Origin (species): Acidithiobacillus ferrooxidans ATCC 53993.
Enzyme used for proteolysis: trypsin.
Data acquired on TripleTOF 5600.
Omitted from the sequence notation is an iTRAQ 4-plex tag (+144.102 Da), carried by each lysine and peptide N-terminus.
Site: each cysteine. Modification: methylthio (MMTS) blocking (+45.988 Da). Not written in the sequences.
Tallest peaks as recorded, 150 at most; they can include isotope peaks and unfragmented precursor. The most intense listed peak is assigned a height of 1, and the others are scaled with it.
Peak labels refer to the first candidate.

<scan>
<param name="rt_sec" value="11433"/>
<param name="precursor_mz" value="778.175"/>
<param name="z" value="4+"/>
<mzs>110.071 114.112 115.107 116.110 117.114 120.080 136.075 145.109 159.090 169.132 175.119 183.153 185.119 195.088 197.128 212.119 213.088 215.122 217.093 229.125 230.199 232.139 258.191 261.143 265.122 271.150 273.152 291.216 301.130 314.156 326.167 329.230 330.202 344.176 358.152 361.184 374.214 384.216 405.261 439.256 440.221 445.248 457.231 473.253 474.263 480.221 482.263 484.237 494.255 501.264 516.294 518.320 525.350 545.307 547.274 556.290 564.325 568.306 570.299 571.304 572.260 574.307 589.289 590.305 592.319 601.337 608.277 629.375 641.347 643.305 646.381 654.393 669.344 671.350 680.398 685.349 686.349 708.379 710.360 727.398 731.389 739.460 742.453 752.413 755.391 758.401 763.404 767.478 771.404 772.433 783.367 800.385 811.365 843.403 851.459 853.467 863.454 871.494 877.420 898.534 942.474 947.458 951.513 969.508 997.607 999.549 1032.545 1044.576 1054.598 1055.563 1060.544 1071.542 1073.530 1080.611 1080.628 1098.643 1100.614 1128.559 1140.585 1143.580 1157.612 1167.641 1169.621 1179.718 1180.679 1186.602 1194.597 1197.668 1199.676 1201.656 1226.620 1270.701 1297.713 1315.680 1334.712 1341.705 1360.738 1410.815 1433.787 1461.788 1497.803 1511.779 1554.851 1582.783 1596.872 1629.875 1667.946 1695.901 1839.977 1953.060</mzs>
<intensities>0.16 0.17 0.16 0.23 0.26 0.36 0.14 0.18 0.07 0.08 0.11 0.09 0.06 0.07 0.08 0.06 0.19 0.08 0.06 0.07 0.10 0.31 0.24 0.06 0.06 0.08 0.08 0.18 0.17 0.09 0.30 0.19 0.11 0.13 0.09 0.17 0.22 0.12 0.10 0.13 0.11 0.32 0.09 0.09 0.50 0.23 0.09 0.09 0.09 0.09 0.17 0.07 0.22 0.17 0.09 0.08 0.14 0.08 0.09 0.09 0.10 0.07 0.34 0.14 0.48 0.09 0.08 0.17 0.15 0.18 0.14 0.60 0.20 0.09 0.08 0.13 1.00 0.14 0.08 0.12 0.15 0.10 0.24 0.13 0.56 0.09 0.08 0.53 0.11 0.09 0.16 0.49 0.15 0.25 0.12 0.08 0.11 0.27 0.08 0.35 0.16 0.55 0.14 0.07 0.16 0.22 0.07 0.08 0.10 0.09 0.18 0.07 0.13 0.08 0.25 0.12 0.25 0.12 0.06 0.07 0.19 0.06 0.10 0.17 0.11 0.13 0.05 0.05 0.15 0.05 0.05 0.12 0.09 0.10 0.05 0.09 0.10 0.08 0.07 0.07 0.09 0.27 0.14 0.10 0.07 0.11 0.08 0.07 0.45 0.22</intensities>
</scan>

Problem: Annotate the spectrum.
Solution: 175.119 (y1); 232.139 (y2); 361.184 (y3); 474.263 (y4); 589.289 (y5); 686.349 (y6); 800.385 (y7); 947.458 (y8); 1060.544 (y9); 1157.612 (y10); 1270.701 (y11); 671.350 (y18³⁺); 258.191 (b1); 329.230 (b2); 525.350 (b4); 654.393 (b5); 767.478 (b6); 898.534 (b7); 997.607 (b8); 1098.643 (b9); 1497.803 (b12); 1554.851 (b13); 1667.946 (b14); 1839.977 (b16); 1953.060 (b17); 457.231 (y4-NH3); 229.125 (y4-NH3²⁺); 572.260 (y5-NH3); 783.367 (y7-NH3); 1140.585 (y10-NH3); 570.299 (y10-H2O²⁺); 1080.628 (b9-H2O); 230.199 (a1); 195.088 (internal HG); 197.128 (internal PV); 213.088 (internal PD); 301.130 (internal YH); 358.152 (internal YHG); 439.256 (internal PVEL); 445.248 (internal LMVT); 110.071 (Imm-H); 120.080 (Imm-F); 136.075 (Imm-Y); 145.109 (tag ion); 114.112 (reporter); 115.107 (reporter); 116.110 (reporter); 117.114 (reporter)

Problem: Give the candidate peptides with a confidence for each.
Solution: LAPVELMVTVYHGLGDLPLFNPDIEGR (0.99)

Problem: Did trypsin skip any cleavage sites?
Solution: Missed sites: 0.

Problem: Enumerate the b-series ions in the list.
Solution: b1, b2, b4, b5, b6, b7, b8, b9, b12, b13, b14, b16 and b17.

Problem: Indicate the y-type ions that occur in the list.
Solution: y1, y2, y3, y4, y5, y6, y7, y8, y9, y10, y11 and y18.